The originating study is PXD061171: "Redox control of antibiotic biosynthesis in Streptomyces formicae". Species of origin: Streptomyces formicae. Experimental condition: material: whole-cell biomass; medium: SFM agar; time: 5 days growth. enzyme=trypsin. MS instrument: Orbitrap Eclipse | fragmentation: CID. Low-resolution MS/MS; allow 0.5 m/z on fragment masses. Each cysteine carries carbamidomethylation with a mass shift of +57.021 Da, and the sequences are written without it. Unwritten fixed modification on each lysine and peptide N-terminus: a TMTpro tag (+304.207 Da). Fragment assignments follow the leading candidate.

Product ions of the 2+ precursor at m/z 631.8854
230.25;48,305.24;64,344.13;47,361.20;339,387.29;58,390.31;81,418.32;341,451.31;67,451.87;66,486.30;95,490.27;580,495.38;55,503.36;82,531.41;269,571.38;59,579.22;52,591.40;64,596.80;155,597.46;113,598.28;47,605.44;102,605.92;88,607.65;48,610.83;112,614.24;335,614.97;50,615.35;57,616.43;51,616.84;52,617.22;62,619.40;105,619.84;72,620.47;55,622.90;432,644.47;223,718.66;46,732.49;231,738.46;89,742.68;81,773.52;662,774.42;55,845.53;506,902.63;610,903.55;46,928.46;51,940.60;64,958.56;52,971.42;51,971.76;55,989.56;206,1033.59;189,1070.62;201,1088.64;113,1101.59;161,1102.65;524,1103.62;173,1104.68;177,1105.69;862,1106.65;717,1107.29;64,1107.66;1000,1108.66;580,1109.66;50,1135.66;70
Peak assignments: 344.13 -> y3-NH3; 361.20 -> y3; 390.31 -> a1; 418.32 -> b1; 490.27 -> y4; 503.36 -> a2; 531.41 -> b2; 619.40 -> y5; 622.90 -> parent-H2O++; 644.47 -> b3; 732.49 -> y6; 773.52 -> b4; 774.42 -> b4 M+1; 845.53 -> y7; 902.63 -> b5; 903.55 -> b5 M+1; 989.56 -> b6; 1070.62 -> b7-H2O; 1088.64 -> b7
Call: LIIEESVR
ID confidence: 0.99
Modifications: only the fixed ones
Calculated monoisotopic mass: 1261.7566 Da
Explained intensity: 42%
Backbone bonds with an ion: 7 of 7
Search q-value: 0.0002
Protein: Betaine aldehyde dehydrogenase (KY5_4920, A0A291QEF3)
Organism: Streptomyces formicae
Measured neutral mass: 1261.756 Da
Residues the ladder does not order: none